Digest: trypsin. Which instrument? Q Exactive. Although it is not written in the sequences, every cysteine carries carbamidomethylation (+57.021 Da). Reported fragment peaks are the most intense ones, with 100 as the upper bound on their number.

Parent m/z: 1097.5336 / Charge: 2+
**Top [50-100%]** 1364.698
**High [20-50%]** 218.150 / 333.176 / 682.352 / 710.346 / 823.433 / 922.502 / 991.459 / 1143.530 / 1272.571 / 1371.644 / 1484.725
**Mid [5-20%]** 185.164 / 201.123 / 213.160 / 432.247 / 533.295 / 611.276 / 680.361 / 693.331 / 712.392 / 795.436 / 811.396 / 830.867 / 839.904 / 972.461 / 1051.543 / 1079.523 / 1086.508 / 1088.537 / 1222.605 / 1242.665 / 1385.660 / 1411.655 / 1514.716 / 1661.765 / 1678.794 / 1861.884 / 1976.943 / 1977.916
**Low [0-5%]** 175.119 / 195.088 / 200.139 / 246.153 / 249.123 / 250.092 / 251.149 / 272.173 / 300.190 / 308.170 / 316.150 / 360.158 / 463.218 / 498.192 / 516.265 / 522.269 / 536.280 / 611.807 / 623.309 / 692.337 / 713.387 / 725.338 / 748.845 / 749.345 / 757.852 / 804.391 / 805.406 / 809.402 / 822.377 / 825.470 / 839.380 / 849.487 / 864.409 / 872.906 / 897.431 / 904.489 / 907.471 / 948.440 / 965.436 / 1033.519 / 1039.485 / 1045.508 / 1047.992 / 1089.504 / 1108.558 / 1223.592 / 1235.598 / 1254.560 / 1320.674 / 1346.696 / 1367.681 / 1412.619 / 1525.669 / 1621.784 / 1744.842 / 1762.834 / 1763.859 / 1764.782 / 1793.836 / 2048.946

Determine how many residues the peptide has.
Peptide length = 20 residues.

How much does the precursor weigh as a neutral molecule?
Applying (m/z − 1.00728) × 2 yields 2193.053 Da.

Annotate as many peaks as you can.
185.164: a(2)
195.088: int. GH
200.139: y(2)-H2O
201.123: y(2)-NH3
213.160: b(2)
218.150: y(2)
249.123: int. FT
251.149: int. HI
300.190: b(3)
308.170: int. GHI
316.150: y(3)-NH3
333.176: y(3)
432.247: y(4)
463.218: int. FTVD
516.265: b(5)
533.295: y(5)
611.807: b(12) 2+
680.361: y(6)
682.352: a(7)
692.337: b(7)-H2O
693.331: b(13) 2+
710.346: b(7)
748.845: b(14)-H2O 2+
749.345: b(14)-NH3 2+
757.852: b(14) 2+
795.436: a(8)
805.406: b(8)-H2O
809.402: y(7)
811.396: y(14) 2+
822.377: b(15)-H2O 2+
823.433: b(8)
839.904: y(15) 2+
872.906: b(16)-H2O 2+
897.431: y(16) 2+
904.489: b(9)-H2O
922.502: b(9)
972.461: y(8)
991.459: y(18) 2+
1033.519: b(10)-H2O
1039.485: y(19)-NH3 2+
1047.992: y(19) 2+
1051.543: b(10)
1086.508: y(9)
1088.537: precursor-H2O 2+
1108.558: b(11)
1143.530: y(10)
1222.605: b(12)
1254.560: y(11)-H2O
1272.571: y(11)
1367.681: b(13)-H2O
1371.644: y(12)
1385.660: b(13)
1484.725: y(13)
1514.716: b(14)
1621.784: y(14)
1661.765: b(15)
1678.794: y(15)
1744.842: b(16)-H2O
1762.834: b(16)
1793.836: y(16)
1861.884: b(17)
1976.943: b(18)

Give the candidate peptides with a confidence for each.
VLSTDGHIVEGNYEFTVDAK (99%)

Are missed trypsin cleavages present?
No site was missed.